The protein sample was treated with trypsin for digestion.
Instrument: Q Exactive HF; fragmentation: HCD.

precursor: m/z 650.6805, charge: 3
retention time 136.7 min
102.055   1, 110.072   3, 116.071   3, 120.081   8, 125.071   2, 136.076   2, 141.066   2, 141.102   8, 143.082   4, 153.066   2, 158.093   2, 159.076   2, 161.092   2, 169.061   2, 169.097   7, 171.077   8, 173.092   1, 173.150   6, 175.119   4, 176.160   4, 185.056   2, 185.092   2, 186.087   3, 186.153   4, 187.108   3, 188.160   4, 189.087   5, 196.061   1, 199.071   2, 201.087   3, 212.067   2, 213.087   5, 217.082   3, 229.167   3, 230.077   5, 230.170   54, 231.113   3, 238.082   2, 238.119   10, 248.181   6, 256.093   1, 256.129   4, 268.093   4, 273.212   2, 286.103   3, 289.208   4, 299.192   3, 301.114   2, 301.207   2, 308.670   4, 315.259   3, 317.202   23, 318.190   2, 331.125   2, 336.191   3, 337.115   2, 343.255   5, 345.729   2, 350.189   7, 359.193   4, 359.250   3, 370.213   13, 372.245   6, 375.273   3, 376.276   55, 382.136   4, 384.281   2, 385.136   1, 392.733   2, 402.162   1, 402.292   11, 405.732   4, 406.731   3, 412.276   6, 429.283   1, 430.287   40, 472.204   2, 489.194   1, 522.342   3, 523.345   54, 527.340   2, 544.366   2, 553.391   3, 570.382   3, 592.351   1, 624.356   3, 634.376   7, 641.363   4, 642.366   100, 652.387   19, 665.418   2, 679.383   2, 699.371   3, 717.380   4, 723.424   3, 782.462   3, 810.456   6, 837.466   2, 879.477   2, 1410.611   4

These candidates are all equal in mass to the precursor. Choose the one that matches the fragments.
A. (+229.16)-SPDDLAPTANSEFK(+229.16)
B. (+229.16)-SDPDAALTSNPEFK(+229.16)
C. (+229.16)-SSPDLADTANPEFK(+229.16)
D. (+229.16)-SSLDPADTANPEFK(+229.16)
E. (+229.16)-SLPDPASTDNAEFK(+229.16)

E, that is, (+229.16)-SLPDPASTDNAEFK(+229.16). b and y ion matches: 5 for A, 4 for B, 4 for C, 4 for D and 10 for E.

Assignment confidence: high
Peaks accounted for:
- E immonium, 102.055
- F immonium, 120.081
- int. AS-H2O, 141.066
- int. PA-CO, 141.102
- int. NA-CO, 158.093
- int. AS, 159.076
- int. ST-CO, 161.092
- int. PA, 169.097
- int. ST-H2O, 171.077
- int. AE-CO, 173.092
- int. PD-CO, 185.092
- int. NA, 186.087
- int. ST, 189.087
- int. TD-H2O, 199.071
- int. AE, 201.087
- int. PD, 213.087
- int. TD, 217.082
- int. DN, 230.077
- cleaved tag, 230.170
- int. PAS-H2O, 238.119
- int. PAS, 256.129
- a1, 289.208
- int. DNA, 301.114
- b1, 317.202
- int. TDN, 331.125
- y1-NH3, 359.250
- y1, 376.276
- int. TDNA, 402.162
- a2, 402.292
- b2-H2O, 412.276
- b2, 430.287
- int. PASTD, 472.204
- y2, 523.345
- b3, 527.340
- b4-H2O, 624.356
- y3-H2O, 634.376
- b4, 642.366
- y3, 652.387
- y4, 723.424
- a6, 782.462
- b6, 810.456
- y5, 837.466
- b7-H2O, 879.477